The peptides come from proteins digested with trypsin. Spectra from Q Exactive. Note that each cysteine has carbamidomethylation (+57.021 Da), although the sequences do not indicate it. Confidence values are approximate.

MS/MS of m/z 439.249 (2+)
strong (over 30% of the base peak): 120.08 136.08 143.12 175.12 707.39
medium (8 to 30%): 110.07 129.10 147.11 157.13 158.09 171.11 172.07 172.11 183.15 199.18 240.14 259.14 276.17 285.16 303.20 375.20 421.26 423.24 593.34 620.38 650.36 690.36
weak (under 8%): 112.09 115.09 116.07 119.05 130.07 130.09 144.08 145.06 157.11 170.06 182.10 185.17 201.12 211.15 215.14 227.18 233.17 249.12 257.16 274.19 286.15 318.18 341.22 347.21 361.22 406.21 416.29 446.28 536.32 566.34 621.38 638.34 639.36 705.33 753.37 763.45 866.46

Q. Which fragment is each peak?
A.
175.12 y(1)
276.17 y(2)
423.24 y(3)
536.32 y(4)
593.34 y(5)
707.39 y(6)
171.11 b(2)
285.16 b(3)
157.11 y(1)-H2O
158.09 y(1)-NH3
259.14 y(2)-NH3
406.21 y(3)-NH3
690.36 y(6)-NH3
143.12 a(2)
257.16 a(3)
144.08 int(NG-CO)
172.07 int(NG)
249.12 int(FT)
318.18 int(GLF)
112.09 immonium R-NH3
120.08 immonium F

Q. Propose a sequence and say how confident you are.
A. GLNGLFTR
P(correct): 99%

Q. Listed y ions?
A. y1, y2, y3, y4, y5 and y6.

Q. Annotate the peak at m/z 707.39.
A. Identity of m/z 707.39: y(6) - the last 6 residues (NGLFTR), charge 1+.

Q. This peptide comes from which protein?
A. sterol 22-desaturase (NCU05278, Q7S8K7), residues 157 to 164.

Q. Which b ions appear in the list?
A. b2 and b3.